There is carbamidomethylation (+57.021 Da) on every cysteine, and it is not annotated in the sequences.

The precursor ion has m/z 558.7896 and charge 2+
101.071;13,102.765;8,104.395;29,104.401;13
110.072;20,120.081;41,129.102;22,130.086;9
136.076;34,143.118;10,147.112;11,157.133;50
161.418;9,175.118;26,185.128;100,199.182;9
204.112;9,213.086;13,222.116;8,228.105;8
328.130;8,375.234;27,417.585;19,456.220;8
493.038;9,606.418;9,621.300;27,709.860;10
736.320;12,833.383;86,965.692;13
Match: LAVPDMDSLR, probability 0.99
Calculated mass: 1115.5645 Da
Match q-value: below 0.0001
Protein: Uroporphyrinogen decarboxylase (hemE, Q7WEN2)
Taxon: Bordetella bronchiseptica
Order taken from the database: L1-A2, M6-D7, S8-L9
Annotation:
- a2, 157.133
- y1, 175.118
- b2, 185.128
- PD internal, 213.086
- y3, 375.234
- y5, 621.300
- y6, 736.320
- y7, 833.383

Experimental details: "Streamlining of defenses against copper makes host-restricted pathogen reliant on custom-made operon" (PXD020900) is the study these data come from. The biological material was derived from Bordetella bronchiseptica. Conditions of this sample: material: cells; medium: Stainer-Scholte medium. Proteins were cut into peptides with trypsin. The spectra were recorded on Q Exactive.